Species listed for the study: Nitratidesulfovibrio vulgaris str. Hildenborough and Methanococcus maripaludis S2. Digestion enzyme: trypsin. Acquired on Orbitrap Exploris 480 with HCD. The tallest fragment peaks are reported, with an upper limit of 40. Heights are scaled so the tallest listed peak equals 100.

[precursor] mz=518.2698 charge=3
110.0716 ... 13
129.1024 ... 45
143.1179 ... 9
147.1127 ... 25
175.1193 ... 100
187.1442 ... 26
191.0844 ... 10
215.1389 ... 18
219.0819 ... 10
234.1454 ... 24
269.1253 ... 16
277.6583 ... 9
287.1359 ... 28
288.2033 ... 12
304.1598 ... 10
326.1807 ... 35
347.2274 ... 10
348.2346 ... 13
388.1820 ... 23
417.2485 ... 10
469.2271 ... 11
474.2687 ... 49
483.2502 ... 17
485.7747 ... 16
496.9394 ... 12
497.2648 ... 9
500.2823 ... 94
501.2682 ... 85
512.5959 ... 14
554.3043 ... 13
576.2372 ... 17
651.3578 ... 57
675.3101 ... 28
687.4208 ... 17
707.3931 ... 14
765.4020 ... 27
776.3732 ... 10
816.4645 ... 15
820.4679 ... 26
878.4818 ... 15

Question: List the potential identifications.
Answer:
1) KM(+15.99)DGQVLNPHEIR (99%)

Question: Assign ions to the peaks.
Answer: 110.0716 [immonium H], 175.1193 [y1], 277.6583 [y4 2+], 288.2033 [y2], 326.1807 [y5 2+], 417.2485 [y3], 496.9394 [precursor-CH4SO 3+], 512.5959 [precursor-NH3 3+], 554.3043 [y4], 576.2372 [b5], 651.3578 [y5], 675.3101 [b6], 765.4020 [y6], 878.4818 [y7]

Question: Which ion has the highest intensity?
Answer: The signal at m/z 175.1193 corresponds to y1, namely the last residue (R), charge 1+.